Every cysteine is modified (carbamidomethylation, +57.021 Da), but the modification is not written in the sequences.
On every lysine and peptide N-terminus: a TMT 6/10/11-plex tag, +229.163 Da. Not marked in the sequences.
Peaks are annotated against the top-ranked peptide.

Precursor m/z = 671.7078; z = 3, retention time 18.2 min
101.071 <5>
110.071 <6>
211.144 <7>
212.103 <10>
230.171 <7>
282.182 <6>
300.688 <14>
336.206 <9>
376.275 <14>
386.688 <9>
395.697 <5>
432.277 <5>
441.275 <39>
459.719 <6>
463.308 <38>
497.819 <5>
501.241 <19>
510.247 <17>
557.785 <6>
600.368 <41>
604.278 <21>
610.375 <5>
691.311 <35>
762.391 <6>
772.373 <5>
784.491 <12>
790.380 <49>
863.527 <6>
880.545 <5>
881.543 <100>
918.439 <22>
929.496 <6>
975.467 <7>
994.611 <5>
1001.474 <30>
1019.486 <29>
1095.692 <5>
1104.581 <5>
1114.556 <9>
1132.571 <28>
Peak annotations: y1+ 376.275; y2+ 463.308; y3+ 600.368; y3++ 300.688; y4++ 336.206; y5+ 784.491; y6+ 881.543; y6++ 441.275; y7++ 497.819; b4+ 604.278; b5+ 691.311; b6+ 790.380; b7+ 918.439; b8+ 1019.486; b9+ 1132.571; y6-H2O+ 863.527; b6-H2O+ 772.373; b8-H2O+ 1001.474; b9-H2O+ 1114.556; a9+ 1104.581; int LP 211.144; int PLA 282.182; Q immonium 101.071; H immonium 110.071; cleaved tag 230.171
Match: DSGN[+0.9840]SVQTLPLAHSK
Est. probability: 90%
Formula: C81[13C]8H147N21[15N]2O29
Precursor mass error: +3.6 ppm
Matched intensity: 82%
Cleavages seen: 11 of 14
Source protein: Ion transport domain-containing protein (CHLRE_10g434600v5, A0A2K3DA34)
Species: Chlamydomonas reinhardtii
Observed mass: 2012.102 Da

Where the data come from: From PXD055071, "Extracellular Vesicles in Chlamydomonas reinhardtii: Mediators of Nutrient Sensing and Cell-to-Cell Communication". Organism: Chlamydomonas reinhardtii. Sample details: material: extracellular vesicles from culture medium. Proteolysis: trypsin. Instrument and fragmentation method: Orbitrap Fusion, HCD.